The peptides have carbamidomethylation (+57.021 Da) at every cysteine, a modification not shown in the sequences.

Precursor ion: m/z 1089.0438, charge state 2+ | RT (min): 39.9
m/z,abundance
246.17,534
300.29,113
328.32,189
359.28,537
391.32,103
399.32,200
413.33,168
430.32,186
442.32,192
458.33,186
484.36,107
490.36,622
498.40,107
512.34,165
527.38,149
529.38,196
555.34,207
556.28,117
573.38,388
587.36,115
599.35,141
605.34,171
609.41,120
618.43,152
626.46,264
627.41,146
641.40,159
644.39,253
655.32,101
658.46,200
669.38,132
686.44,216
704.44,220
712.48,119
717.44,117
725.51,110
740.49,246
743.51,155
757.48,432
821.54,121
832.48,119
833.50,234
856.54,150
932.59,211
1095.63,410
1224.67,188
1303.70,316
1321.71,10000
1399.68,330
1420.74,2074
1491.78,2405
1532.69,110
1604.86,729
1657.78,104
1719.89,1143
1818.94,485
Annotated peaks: y3 +SER = 391.32, y4 +V = 490.36, y5 +D = 605.34, y6 +V = 704.44, y7 +E = 833.50, y8 +V = 932.59, y9 +Y = 1095.63, y11 +PE = 1321.71, y12 +V = 1420.74, y13 +A = 1491.78, y14 +I = 1604.86, y15 +D = 1719.89, y16 +V = 1818.94, b2 +MN = 246.17, b3 +I = 359.28, b4 +V = 458.33, b5 +D = 573.38, b7 +IA = 757.48, b8 +V = 856.54, y11-H2O = 1303.70, b5-H2O = 555.34, b6-NH3 = 669.38, b7-NH3 = 740.49
Best match: MNIVDIAVPEYVEVDVSER (confidence 0.99)
Mods: none
Chemical formula: C95H153N23O33S
Calculated mass: 2176.0722 Da
Bonds covered: 14 of 18
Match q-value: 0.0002
Measured neutral mass: 2176.073 Da
Stretches of unproven order: M1-N2, P9-E10, S17-R19

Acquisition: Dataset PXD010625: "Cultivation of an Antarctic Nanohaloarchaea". Sample details: run type: fraction series; organism: Candidatus Nanohaloarchaeum antarcticus with Halorubrum lacusprofundi (enrichment co-culture); material: cells (whole cell protein extract); extract: SDS-PAGE gel slice, in-gel trypsin digest; fraction: gel slice below 52 kDa. The peptides result from digestion with trypsin. Acquisition was done on Orbitrap Fusion Lumos. The fragment scans are low resolution (about ±0.5 m/z).